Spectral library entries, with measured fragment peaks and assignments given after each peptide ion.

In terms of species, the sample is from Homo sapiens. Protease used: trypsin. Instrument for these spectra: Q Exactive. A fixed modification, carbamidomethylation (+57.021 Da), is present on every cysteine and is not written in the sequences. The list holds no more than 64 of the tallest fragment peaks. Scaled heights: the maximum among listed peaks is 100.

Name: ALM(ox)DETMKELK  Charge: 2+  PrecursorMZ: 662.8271
<102.056, 3.6> immonium E / <110.072, 4.2> / <119.610, 3.1> / <120.048, 5.2> / <129.102, 65.7> y1-H2O /
<130.086, 26.6> y1-NH3 / <147.113, 62.3> y1 / <157.118, 3.7> / <157.133, 100.0> a2 / <158.092, 3.7> /
<169.097, 3.2> / <173.129, 13.4> / <175.119, 14.8> / <180.102, 9.4> / <185.129, 54.3> b2 /
<193.097, 4.8> / <197.127, 3.3> / <199.071, 3.4> / <217.648, 32.4> / <217.675, 11.0> /
<242.185, 5.2> y2-H2O / <260.196, 42.2> y2 / <261.127, 3.3> int LM(ox) / <261.196, 3.2> / <262.151, 79.2> /
<263.070, 17.3> int M(ox)D / <268.164, 3.2> b3-CH4SO / <305.791, 7.8> / <328.114, 3.2> / <332.164, 11.6> b3 /
<371.230, 11.7> y3-H2O / <377.180, 4.1> / <389.240, 13.2> y3 / <392.112, 5.9> int M(ox)DE / <502.254, 5.0> /
<517.331, 12.0> y4 / <529.265, 3.6> / <529.768, 4.9> / <538.769, 19.6> y9-CH4SO++ / <570.768, 49.9> y9++ /
<595.308, 9.9> y10-CH4SO++ / <627.308, 16.7> y10++ / <629.828, 5.9> / <630.830, 34.0> precursor-CH4SO++ / <631.812, 6.1> /
<646.310, 3.7> / <648.376, 11.9> y5 / <670.345, 6.6> / <734.300, 4.3> / <749.419, 19.2> y6 /
<804.434, 4.1> / <847.389, 4.1> / <854.462, 3.8> / <860.455, 3.6> y7-H2O / <878.458, 12.1> y7 /
<881.342, 5.9> / <975.464, 4.5> / <993.497, 47.6> y8 / <994.482, 16.2> / <1002.471, 3.8> /
<1019.489, 5.1> / <1065.457, 6.2> b9 / <1076.536, 25.1> y9-CH4SO / <1140.527, 18.4> y9
Match probability: 99%